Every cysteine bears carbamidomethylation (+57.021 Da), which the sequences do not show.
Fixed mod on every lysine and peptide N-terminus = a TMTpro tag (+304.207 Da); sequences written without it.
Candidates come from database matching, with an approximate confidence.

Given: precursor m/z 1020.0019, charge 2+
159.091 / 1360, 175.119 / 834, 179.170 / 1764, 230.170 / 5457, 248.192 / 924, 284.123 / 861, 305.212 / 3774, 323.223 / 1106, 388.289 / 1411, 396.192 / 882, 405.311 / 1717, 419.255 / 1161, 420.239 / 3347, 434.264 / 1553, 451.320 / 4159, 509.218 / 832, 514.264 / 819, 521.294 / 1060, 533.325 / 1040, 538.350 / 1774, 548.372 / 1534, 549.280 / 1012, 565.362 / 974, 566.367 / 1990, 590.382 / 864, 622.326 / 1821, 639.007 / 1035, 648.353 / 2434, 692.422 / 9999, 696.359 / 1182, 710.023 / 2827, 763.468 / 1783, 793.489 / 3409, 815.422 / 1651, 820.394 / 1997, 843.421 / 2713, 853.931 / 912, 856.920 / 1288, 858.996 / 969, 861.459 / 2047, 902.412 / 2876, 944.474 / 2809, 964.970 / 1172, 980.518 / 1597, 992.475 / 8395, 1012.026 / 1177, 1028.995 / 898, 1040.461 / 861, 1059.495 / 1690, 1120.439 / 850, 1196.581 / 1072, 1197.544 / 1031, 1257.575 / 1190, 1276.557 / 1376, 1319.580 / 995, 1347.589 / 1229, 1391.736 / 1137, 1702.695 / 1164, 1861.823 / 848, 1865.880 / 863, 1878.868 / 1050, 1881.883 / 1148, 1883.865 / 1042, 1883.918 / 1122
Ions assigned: 451.32 = y(1), 538.35 = y(2), 692.42 = y(4), 763.47 = y(5), 980.52 = y(7), 1196.58 = y(9), 420.24 = b(1), 549.28 = b(2), 696.36 = b(3), 843.42 = b(4), 1059.50 = b(6), 1276.56 = b(8), 1347.59 = b(9), 521.29 = a(2), 815.42 = a(4), 305.21 = cleaved tag
Matches:
* DEFFSEGCAPGSK	confident, 99%
Modified residues: only the fixed ones; Calculated monoisotopic mass: 2037.9963 Da; Error: -3.5 ppm; Cleavages seen: 9 of 12; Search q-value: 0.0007; Source protein: Serotransferrin (TF, P02787); Neutral mass: 2037.989 Da; Residues the ladder does not order: S5-E6, G7-C8, P10-G11

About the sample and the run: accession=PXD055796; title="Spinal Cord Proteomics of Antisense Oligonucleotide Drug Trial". Derived from Homo sapiens. The sample: run type: fraction series; material: spinal cord tissue; extract: high-pH reversed-phase peptide fraction; fraction: 62. The digesting enzyme was trypsin. The mass spectrometer used was Orbitrap Astral, with HCD as the fragmentation method.